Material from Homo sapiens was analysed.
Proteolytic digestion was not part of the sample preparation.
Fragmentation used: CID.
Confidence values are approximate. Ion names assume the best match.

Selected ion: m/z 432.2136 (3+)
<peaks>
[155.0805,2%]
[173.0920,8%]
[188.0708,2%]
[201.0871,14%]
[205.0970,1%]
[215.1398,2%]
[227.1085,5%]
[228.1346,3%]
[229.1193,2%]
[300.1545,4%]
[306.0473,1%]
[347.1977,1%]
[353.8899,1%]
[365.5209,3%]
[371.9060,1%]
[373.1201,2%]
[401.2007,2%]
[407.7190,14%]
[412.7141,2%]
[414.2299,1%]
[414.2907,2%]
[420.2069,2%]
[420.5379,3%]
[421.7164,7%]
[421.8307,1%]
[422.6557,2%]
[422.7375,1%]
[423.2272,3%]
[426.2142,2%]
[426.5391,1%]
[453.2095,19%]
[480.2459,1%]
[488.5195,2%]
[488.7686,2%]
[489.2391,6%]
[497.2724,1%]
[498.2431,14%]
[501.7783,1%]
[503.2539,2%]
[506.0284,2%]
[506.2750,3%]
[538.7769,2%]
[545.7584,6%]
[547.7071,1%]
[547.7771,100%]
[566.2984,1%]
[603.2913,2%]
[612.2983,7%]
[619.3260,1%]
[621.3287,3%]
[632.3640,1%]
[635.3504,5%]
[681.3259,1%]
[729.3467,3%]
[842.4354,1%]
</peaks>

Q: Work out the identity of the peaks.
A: y4 at 453.2095, y4++ at 227.1085, y5 at 566.2984, y6 at 681.3259, y9++ at 498.2431, y10++ at 547.7771, y10+++ at 365.5209, y11++ at 612.2983, b2 at 201.0871, b3 at 300.1545, b7 at 729.3467, b8++ at 421.7164, b11++ at 603.2913, y9-H2O++ at 489.2391, y10-H2O++ at 538.7769, b8-H2O++ at 412.7141, a2 at 173.0920, precursor-H2O+++ at 426.2142, precursor-NH3+++ at 426.5391, int. EV at 229.1193

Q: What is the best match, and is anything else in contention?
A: AEVEGKDLPEHA (confidence 0.99)